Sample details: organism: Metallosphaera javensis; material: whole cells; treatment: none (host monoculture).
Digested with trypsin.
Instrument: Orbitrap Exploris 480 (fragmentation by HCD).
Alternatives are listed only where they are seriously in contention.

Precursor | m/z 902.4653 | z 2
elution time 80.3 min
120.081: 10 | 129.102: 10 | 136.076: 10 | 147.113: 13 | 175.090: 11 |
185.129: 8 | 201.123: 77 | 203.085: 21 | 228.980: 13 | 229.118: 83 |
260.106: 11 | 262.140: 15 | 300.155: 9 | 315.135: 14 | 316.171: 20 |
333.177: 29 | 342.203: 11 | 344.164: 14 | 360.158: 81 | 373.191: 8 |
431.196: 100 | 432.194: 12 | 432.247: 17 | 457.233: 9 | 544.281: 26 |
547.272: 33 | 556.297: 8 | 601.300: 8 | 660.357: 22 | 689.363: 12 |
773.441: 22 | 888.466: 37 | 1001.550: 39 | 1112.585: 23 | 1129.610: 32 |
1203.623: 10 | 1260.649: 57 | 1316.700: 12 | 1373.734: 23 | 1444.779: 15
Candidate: DIMALMQLDLLDVADK - near certain
Monoisotopic mass: 1802.9158 Da
Intensity explained: 86%
Backbone bonds with an ion: 14 of 15
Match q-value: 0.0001
Observed mass: 1802.916 Da
Marked peaks: 129.102 is y1-H2O, 147.113 is y1, 175.090 is int(MA-CO), 185.129 is int(AL), 201.123 is a2, 203.085 is int(MA), 229.118 is b2, 260.106 is int(MQ), 262.140 is y2, 316.171 is int(IMA), 333.177 is y3, 342.203 is int(LDL), 360.158 is b3, 373.191 is int(LMQ), 431.196 is b4, 432.247 is y4, 544.281 is b5, 547.272 is y5, 660.357 is y6, 773.441 is y7, 888.466 is y8, 1001.550 is y9, 1112.585 is y10-NH3, 1129.610 is y10, 1260.649 is y11, 1373.734 is y12, 1444.779 is y13